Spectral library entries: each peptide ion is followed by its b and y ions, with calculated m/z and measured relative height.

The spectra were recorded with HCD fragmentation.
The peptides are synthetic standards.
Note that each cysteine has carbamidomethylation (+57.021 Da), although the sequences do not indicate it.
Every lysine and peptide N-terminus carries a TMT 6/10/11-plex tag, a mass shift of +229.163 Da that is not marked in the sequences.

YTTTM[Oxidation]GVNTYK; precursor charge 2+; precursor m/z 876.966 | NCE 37
376.2757 -> I=1.000 [y1]
393.2336 -> I=0.830 [b1]
494.2812 -> I=0.540 [b2]
539.3391 -> I=0.610 [y2]
595.3289 -> I=0.430 [b3]
640.3867 -> I=0.410 [y3]
696.3766 -> I=0.490 [b4]
754.4297 -> I=0.540 [y4]
843.4120 -> I=0.050 [b5]
853.4981 -> I=0.140 [y5]
900.4334 -> I=0.070 [b6]
910.5195 -> I=0.460 [y6]
999.5018 -> I=0.040 [b7]
1113.5448 -> I=0.050 [b8]
1259.6503 -> I=0.040 [y9]
1360.6980 -> I=0.040 [y10]

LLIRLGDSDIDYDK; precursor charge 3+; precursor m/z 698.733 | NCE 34
327.6866 -> I=0.010 [y3++]
343.2543 -> I=0.100 [b1]
363.2654 -> I=0.080 [b4++]
376.2757 -> I=0.580 [y1]
419.8074 -> I=0.010 [b5++]
448.3181 -> I=0.010 [b6++]
456.3383 -> I=0.080 [b2]
491.3027 -> I=0.170 [y2]
499.2556 -> I=0.010 [y6++]
505.8316 -> I=1.000 [b7++]
549.3477 -> I=0.040 [b8++]
569.4224 -> I=0.070 [b3]
606.8611 -> I=0.960 [b9++]
654.3660 -> I=0.490 [y3]
663.4031 -> I=0.090 [b10++]
720.9166 -> I=0.780 [b11++]
763.3884 -> I=0.010 [y11++]
769.3929 -> I=0.210 [y4]
802.4483 -> I=0.040 [b12++]
819.9305 -> I=0.020 [y12++]
859.9617 -> I=0.260 [b13++]
876.4725 -> I=0.060 [y13++]
882.4770 -> I=0.190 [y5]
1084.5360 -> I=0.150 [y7]
1212.7150 -> I=0.020 [b9]

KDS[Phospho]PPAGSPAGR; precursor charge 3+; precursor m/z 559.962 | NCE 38
175.1190 -> I=0.150 [y1]
232.1404 -> I=0.020 [y2]
294.2177 -> I=0.060 [b1++]
351.7312 -> I=0.920 [b2++]
356.6905 -> I=0.070 [y8++]
400.2303 -> I=0.080 [y4]
405.2169 -> I=0.220 [y9++]
435.2303 -> I=0.150 [b3++]
487.2623 -> I=0.030 [y5]
544.2838 -> I=0.100 [y6]
587.4281 -> I=0.020 [b1]
596.3124 -> I=0.030 [b7++]
615.3209 -> I=0.100 [y7]
639.8284 -> I=0.020 [b8++]
702.4550 -> I=0.020 [b2]
712.3737 -> I=0.420 [y8]
752.3841 -> I=0.020 [b11++]
809.4265 -> I=1.000 [y9]
976.4248 -> I=0.020 [y10]

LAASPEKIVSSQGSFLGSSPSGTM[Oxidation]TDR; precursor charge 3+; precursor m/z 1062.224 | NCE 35
175.1190 -> I=1.000 [y1]
290.1459 -> I=0.140 [y2]
343.2543 -> I=0.770 [b1]
391.1936 -> I=0.120 [y3]
414.2914 -> I=0.590 [b2]
485.3285 -> I=0.540 [b3]
572.3605 -> I=0.640 [b4]
578.3605 -> I=0.610 [b7++]
634.9026 -> I=0.790 [b8++]
684.4368 -> I=0.660 [b9++]
696.2981 -> I=0.040 [y6]
727.9528 -> I=0.370 [b10++]
771.4688 -> I=0.230 [b11++]
798.4559 -> I=0.180 [b6]
835.4981 -> I=0.290 [b12++]
864.0088 -> I=0.230 [b13++]
880.3829 -> I=0.210 [y8]
907.5248 -> I=0.380 [b14++]
981.0590 -> I=0.280 [b15++]
1037.6011 -> I=0.260 [b16++]
1054.4470 -> I=0.080 [y10]
1066.1118 -> I=0.100 [b17++]
1109.6278 -> I=0.120 [b18++]
1111.4684 -> I=0.230 [y11]
1153.1438 -> I=0.070 [b19++]
1155.7137 -> I=0.110 [b7]
1224.5525 -> I=0.090 [y12]
1268.7979 -> I=0.090 [b8]
1367.8662 -> I=0.060 [b9]